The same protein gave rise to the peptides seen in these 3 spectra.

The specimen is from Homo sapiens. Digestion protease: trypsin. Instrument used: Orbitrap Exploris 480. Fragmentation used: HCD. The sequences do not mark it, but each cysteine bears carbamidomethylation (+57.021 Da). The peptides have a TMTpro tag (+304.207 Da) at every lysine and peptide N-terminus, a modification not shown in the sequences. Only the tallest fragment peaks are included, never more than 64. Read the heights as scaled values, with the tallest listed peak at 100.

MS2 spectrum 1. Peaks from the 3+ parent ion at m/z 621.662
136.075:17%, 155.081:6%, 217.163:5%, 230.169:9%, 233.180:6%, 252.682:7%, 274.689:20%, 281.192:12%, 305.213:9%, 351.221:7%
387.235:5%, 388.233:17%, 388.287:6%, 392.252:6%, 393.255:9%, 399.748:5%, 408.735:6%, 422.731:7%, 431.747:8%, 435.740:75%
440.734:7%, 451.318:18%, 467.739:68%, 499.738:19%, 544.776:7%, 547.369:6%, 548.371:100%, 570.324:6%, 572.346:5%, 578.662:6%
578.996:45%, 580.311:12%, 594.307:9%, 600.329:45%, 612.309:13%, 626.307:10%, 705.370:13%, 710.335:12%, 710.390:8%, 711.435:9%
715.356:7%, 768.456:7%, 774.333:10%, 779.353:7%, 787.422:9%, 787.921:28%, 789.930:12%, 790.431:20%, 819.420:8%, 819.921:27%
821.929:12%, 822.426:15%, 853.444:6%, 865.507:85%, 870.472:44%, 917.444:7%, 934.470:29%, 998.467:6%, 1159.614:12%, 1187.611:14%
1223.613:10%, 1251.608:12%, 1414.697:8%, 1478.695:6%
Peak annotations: {"y1 +K": 451.32, "y2 +P": 548.37, "y2²⁺": 274.69, "y3 +Y": 711.44, "y4 +G": 768.46, "y5 +P": 865.51, "b5": 998.47, "b5²⁺": 499.74, "b2-NH3": 572.35, "b5-CH4SO": 934.47, "b8-CH4SO": 1251.61, "precursor-CH4SO³⁺": 600.33, "imm(Y)": 136.08, "tag ion": 305.21}
Peptide call: RQM[Oxidation]M[Oxidation]DPGYPK
P(correct): 99%

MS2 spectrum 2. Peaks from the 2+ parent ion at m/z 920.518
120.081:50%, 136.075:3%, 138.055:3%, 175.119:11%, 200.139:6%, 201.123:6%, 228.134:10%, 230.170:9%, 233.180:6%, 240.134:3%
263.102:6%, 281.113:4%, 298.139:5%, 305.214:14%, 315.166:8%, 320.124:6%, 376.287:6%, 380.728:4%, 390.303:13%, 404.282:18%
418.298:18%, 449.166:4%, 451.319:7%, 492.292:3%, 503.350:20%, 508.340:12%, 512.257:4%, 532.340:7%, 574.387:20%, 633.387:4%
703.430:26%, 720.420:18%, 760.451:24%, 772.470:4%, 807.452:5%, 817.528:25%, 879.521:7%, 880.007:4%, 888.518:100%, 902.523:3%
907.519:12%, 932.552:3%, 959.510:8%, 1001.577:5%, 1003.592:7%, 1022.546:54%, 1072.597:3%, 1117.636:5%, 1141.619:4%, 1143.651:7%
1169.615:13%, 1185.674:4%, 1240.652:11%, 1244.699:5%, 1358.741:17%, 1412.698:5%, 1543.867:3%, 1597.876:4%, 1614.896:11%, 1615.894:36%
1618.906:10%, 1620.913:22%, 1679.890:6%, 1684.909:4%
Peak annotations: {"y1 +R": 175.12, "y4 +VFA": 492.29, "y7 +ILV": 817.53, "y8 +D": 932.55, "y9 +A": 1003.59, "b1 +I": 418.30, "b2 +N": 532.34, "b3 +T": 633.39, "y11-CH4SO": 1143.65, "y12-CH4SO": 1244.70, "y13-CH4SO": 1358.74, "b7-CH4SO": 959.51, "b8-CH4SO": 1072.60, "b9-CH4SO": 1185.67, "a1": 390.30, "precursor-CH4SO²⁺": 888.52, "imm(F)": 120.08, "tag ion": 305.21}
Peptide call: INTGM[Oxidation]ADILVVFAR
P(correct): 99%

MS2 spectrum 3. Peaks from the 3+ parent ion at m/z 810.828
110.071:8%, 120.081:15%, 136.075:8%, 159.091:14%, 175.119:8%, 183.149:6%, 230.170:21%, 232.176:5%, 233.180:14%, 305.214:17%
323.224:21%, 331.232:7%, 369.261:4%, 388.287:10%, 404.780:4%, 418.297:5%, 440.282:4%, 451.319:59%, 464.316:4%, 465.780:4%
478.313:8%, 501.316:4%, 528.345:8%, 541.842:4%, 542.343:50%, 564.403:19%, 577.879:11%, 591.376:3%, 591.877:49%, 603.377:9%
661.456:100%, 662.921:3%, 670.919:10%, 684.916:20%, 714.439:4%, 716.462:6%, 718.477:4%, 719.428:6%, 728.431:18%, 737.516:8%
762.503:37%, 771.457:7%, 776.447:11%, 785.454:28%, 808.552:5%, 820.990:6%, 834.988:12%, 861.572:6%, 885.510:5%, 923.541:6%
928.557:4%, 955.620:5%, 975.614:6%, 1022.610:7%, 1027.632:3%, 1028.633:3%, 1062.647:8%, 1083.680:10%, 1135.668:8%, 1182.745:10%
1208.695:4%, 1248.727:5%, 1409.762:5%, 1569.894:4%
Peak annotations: {"y1 +K": 451.32, "y2 +L": 564.40, "y3 +P": 661.46, "y3²⁺": 331.23, "y4 +T": 762.50, "y5 +V": 861.57, "y6 +N": 975.61, "y7 +S": 1062.65, "y8 +W": 1248.73, "b1 +K": 737.52, "b1²⁺": 369.26, "b2 +A": 808.55, "b2²⁺": 404.78, "b3 +F": 955.62, "b3²⁺": 478.31, "b4 +Q": 1083.68, "b4²⁺": 542.34, "b5 +V": 1182.75, "b5²⁺": 591.88, "b6²⁺ +W": 684.92, "b7²⁺ +S": 728.43, "b8 +N": 1569.89, "b8²⁺": 785.45, "b9²⁺ +V": 834.99, "b10²⁺ +T": 885.51, "b7-H2O²⁺": 719.43, "b8-H2O²⁺": 776.45, "imm(F)": 120.08, "imm(W)": 159.09, "tag ion": 305.21}
Peptide call: KAFQVWSNVTPLK
P(correct): 99%

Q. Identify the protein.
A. Macrophage metalloelastase (MMP12, P39900).

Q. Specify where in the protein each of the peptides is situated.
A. KAFQVWSNVTPLK (136-148), INTGMADILVVFAR (152-165), RQMMDPGYPK (407-416).

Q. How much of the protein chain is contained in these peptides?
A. Of 470 residues, they cover 37 (8%).